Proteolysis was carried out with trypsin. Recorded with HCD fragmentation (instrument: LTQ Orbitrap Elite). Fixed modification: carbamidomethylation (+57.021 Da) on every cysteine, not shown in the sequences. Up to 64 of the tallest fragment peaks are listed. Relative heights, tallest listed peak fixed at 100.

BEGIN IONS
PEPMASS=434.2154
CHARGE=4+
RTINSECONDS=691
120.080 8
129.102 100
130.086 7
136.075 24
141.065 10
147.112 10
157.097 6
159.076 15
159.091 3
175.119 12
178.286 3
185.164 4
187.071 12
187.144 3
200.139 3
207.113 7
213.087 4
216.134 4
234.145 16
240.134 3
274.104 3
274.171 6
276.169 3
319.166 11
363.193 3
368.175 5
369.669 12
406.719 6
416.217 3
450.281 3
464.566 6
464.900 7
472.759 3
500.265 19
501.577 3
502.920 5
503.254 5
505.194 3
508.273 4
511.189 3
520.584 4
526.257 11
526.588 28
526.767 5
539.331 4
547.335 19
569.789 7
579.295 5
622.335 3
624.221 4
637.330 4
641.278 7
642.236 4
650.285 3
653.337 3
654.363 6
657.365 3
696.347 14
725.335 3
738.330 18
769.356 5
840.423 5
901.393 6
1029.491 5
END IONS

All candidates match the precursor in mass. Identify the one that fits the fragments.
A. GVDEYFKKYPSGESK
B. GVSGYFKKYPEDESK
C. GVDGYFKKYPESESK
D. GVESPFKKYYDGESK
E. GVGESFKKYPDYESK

Pick E, GVGESFKKYPDYESK.

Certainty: very high
Fragment assignments: 147.112 is y1 | 234.145 is y2 | 641.278 is y5 | 738.330 is y6 | 369.669 is y6++ | 901.393 is y7 | 1029.491 is y8 | 579.295 is y9++ | 696.347 is y11++ | 464.566 is y11+++ | 526.588 is y13+++ | 157.097 is b2 | 130.086 is y1-NH3 | 216.134 is y2-H2O | 129.102 is a2 | 159.076 is int. GE-CO | 187.071 is int. GE | 213.087 is int. PD | 274.104 is int. GES | 276.169 is int. FK | 505.194 is int. PDYE | 120.080 is immonium F | 136.075 is immonium Y | 464.900 is y11+++ 13C